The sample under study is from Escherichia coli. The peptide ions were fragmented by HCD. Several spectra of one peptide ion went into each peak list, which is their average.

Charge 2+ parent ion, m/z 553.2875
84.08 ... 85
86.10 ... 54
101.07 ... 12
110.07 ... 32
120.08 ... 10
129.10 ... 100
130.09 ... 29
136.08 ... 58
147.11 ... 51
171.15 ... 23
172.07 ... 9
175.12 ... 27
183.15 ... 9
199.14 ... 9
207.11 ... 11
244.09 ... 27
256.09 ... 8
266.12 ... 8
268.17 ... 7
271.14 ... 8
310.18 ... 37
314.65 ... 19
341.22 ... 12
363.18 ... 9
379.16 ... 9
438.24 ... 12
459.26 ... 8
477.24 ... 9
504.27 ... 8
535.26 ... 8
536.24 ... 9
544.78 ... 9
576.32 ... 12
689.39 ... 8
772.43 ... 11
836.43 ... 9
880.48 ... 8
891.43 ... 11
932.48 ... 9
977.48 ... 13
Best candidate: KGNYLGYYK, probability 99%
Chemical formula: C53H76N12O14
Theoretical neutral mass: 1104.5604 Da
Backbone bonds with an ion: 4 of 8
What each peak is: 129.10 y1-H2O, 84.08 imm(K-NH3), 136.08 imm(Y), 86.10 imm(L/I), 147.11 y1, 310.18 y2, 130.09 y1-NH3, 977.48 y8, 576.32 b5, 544.78 parent-NH3++